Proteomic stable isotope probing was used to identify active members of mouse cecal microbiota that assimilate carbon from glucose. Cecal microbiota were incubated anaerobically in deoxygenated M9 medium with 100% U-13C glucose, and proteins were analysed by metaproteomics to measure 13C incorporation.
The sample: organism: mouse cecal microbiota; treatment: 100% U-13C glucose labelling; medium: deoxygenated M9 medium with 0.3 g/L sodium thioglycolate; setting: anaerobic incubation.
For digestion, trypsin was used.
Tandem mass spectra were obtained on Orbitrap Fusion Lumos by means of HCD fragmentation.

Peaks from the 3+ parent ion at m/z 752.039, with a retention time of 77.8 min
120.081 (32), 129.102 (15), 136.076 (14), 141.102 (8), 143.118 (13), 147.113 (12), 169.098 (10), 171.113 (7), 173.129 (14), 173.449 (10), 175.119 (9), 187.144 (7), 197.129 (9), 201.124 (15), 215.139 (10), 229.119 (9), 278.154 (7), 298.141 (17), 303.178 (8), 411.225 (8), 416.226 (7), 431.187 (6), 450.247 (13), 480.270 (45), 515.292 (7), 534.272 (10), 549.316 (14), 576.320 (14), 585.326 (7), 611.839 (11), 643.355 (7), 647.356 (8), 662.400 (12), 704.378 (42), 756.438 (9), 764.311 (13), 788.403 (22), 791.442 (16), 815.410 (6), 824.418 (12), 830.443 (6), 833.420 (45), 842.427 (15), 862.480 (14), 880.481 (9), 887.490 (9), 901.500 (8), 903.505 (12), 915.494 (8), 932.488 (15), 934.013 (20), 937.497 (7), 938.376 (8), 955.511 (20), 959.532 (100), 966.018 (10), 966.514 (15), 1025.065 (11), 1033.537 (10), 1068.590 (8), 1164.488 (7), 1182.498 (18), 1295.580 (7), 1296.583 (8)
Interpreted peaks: 175.119 -> y1 +R | 303.178 -> y3 +GA | 450.247 -> y4 +F | 549.316 -> y5 +V | 662.400 -> y6 +L | 791.442 -> y7 +E | 862.480 -> y8 +A | 959.532 -> y9 +P | 480.270 -> y9^2 | 938.376 -> b9 | 1182.498 -> b11 +PF | 1295.580 -> b12 +I | 1164.488 -> b11-H2O | 298.141 -> int. PAE | 411.225 -> int. IPAE | 120.081 -> imm. F | 136.076 -> imm. Y | 1296.583 -> b12+i
Potential peptides:
  SSPYGTTEDPFIPAELVFGAR (99%)
Mods: none | Molecular formula: C103H152N24O33 | Theoretical neutral mass: 2253.0954 Da | Bonds covered: 10 of 20 | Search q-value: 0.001 | Order not shown by the fragments: S1-D9, P10-F11, G19-A20